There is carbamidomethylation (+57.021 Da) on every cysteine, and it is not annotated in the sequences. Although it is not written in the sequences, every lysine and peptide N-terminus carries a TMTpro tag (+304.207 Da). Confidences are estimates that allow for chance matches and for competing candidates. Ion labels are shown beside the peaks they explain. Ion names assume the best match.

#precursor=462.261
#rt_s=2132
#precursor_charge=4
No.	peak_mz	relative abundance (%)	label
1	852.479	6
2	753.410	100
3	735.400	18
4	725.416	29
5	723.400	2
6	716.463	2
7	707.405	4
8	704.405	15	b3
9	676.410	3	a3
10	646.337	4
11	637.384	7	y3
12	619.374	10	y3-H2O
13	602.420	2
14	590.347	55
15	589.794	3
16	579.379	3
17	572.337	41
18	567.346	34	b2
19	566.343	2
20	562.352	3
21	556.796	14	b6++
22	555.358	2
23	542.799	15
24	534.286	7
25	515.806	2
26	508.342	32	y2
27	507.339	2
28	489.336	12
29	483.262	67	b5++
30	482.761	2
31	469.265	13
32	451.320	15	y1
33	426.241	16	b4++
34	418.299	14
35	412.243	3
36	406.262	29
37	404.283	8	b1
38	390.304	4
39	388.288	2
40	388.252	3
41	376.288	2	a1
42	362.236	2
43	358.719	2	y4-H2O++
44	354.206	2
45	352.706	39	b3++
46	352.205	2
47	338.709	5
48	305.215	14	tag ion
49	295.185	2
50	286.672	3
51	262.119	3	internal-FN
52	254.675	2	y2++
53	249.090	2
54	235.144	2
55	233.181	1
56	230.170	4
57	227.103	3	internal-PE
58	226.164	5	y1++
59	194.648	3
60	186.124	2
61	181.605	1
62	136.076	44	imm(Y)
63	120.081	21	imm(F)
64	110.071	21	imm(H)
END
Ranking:
1. VYHFNFPEGK	high
Chemical formula: C76[13C]14H130N16[15N]4O21
Monoisotopic mass: 1845.0070 Da
Matched intensity: 48%
Bonds covered: 9 of 9
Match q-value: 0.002
Protein's organism: Mus musculus
Neutral mass: 1845.015 Da

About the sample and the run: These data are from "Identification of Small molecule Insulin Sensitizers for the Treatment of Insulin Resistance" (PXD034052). Origin (species): Mus musculus. Sample details: multiplex: pooled TMTpro-16plex channels of mixed experimental conditions. Cleavage enzyme: trypsin. Instrument used: Orbitrap Eclipse. Fragmentation used: HCD.